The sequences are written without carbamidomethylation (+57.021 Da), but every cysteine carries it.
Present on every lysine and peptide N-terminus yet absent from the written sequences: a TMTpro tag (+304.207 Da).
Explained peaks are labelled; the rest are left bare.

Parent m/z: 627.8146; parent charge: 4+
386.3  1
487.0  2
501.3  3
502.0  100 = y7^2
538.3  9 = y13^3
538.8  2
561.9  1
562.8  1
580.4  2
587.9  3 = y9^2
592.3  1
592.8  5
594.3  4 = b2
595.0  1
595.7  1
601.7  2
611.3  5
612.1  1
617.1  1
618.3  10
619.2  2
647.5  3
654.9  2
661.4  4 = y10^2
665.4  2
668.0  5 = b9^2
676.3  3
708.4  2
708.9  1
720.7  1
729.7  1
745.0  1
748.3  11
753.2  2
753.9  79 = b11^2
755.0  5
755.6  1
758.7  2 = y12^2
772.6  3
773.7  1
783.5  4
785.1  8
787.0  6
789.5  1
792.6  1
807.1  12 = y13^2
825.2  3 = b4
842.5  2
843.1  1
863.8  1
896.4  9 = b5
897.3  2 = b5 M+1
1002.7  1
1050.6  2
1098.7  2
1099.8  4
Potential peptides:
- CEACAPGHFGDPSKPGGR, probability 99%
Modifications: only the fixed ones; Calculated mass: 2507.2295 Da; Precursor mass error: -0.1 ppm; Bonds covered: 7 of 17; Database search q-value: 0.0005; Taxon: Mus musculus; Observed mass: 2507.229 Da

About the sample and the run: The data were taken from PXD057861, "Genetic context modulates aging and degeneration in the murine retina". Derived from Mus musculus. The sample: material: retina; mixed conditions: nine mouse strains at 4, 12 and 18 months, both sexes, plus pooled carrier channel. Proteolytic enzyme: trypsin. Mass spectrometer: Orbitrap Eclipse. Fragmentation method: CID. Low-resolution MS/MS; allow 0.5 m/z on fragment masses.